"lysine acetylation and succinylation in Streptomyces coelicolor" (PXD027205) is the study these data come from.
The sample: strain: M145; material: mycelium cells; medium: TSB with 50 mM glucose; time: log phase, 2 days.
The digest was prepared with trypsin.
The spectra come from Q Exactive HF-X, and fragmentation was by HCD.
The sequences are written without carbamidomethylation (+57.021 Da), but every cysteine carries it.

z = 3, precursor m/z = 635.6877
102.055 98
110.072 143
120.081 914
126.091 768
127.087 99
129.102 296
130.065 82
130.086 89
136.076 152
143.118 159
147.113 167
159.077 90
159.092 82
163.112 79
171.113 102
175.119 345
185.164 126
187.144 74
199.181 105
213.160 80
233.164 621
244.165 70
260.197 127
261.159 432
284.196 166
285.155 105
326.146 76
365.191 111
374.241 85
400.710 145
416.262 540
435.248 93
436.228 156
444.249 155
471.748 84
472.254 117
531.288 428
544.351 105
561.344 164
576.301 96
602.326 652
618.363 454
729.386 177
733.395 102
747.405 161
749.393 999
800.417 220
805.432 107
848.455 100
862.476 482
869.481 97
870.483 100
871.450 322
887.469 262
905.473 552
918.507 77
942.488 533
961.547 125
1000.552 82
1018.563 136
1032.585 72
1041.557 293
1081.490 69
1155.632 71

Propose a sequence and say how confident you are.
LFLK(+42.01)NQTLGTEGPGFLK 99%

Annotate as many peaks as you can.
imm(F): 120.081
imm(K(ac)-17): 126.091
a2: 233.164
y9: 905.473
y6: 618.363
b2: 261.159
b16-17^2+: 871.450
y1-18: 129.102
y9-18: 887.469
y7-18: 729.386
y1: 147.113
y5: 561.344
y7: 747.405
imm(K(ac)): 143.118
b7^2+: 444.249
y10: 1018.563
y2: 260.197
b4: 544.351
y8: 848.455
b7-17: 870.483
imm(E): 102.055
b7-18: 869.481
b7-18^2+: 435.248
y1-17: 130.086
b3: 374.241
y10-18: 1000.552